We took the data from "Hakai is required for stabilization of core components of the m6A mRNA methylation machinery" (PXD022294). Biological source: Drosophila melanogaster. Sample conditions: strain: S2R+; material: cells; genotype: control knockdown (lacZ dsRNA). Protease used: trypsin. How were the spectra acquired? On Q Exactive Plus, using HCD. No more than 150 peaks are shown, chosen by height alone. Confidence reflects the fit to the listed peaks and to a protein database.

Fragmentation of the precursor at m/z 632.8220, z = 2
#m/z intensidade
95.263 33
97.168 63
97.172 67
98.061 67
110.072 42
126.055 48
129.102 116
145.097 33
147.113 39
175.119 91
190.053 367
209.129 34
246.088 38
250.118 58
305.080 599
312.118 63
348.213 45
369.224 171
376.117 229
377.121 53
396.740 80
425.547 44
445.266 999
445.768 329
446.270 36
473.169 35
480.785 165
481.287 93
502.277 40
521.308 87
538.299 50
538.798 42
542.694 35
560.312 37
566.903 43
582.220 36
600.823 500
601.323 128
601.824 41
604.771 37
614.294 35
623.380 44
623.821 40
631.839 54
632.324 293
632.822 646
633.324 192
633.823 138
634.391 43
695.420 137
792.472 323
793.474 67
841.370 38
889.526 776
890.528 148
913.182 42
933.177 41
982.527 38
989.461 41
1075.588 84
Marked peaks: y8^2 = 445.266, y8 = 889.526, parent^2 = 632.822, b2 = 305.080, parent-64^2 = 600.823, b1 = 190.053, y8^2+i = 445.768, y7 = 792.472, b3 = 376.117, parent^2+i = 633.324, y3 = 369.224, y9^2 = 480.785, y8+i = 890.528, parent^2+2i = 633.823, y6 = 695.420, parent-64^2+i = 601.323, y9^2+i = 481.287, y1 = 175.119, PPPTK internal = 521.308, y10 = 1075.588, y7^2 = 396.740, y7+i = 793.474, b3-64 = 312.118, b3+i = 377.121, y10^2 = 538.299, y6^2 = 348.213, y10^2+i = 538.798, parent-64^2+2i = 601.824, parent-18^2 = 623.821, y8^2+2i = 446.270, b4 = 473.169
Possible peptides:
- [Acetyl]-M[Oxidation]DAPPPTKPPR, confident
PTMs: acetylation on the N-terminus and oxidation on M1
Elemental formula: C55H89N15O17S
Calculated mass: 1263.6282 Da
Error: +1.0 ppm
Explained intensity: 81%
Backbone bonds with an ion: 7 of 10
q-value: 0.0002
Observed mass: 1263.629 Da
Order taken from the database: P6-K8